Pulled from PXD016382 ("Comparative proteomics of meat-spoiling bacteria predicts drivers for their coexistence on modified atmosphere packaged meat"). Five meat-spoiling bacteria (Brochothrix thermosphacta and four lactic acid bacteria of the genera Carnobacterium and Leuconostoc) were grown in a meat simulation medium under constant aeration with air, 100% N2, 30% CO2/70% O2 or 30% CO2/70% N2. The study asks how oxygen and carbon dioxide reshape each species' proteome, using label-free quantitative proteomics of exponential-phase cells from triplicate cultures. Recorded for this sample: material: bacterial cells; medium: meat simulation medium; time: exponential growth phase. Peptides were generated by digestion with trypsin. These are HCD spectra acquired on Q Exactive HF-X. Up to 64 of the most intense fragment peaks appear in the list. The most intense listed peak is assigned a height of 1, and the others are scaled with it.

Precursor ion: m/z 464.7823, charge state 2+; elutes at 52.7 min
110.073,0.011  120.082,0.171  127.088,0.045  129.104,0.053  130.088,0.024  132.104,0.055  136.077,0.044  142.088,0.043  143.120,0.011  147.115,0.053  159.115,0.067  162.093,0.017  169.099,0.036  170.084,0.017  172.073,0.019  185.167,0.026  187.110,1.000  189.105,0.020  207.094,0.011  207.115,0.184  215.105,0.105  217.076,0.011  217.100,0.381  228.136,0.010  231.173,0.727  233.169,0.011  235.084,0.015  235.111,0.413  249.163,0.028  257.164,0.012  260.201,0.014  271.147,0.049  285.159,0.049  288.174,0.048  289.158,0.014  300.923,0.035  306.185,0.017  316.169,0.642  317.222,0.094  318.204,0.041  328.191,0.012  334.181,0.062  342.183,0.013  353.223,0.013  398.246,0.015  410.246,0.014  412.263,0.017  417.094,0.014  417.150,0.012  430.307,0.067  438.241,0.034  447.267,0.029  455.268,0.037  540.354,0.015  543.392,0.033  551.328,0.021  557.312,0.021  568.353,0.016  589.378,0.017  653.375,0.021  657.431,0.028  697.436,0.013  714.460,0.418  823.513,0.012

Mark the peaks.
147.115 y1, 260.201 y2, 317.222 y3, 430.307 y4, 543.392 y5, 657.431 y6, 714.460 y7, 215.105 b2, 129.104 y1-H2O, 130.088 y1-NH3, 697.436 y7-NH3, 187.110 a2, 285.159 GNI internal, 398.246 GNIL internal

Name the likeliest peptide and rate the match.
DVGNILGIK, secure

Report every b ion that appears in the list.
b2.

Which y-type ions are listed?
y1, y2, y3, y4, y5, y6 and y7.

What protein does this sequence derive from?
ATP-binding protein (KII88_04700, A0AB35FZL9, Leuconostoc gelidum), residues 95 to 103.

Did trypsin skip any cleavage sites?
No missed cleavages.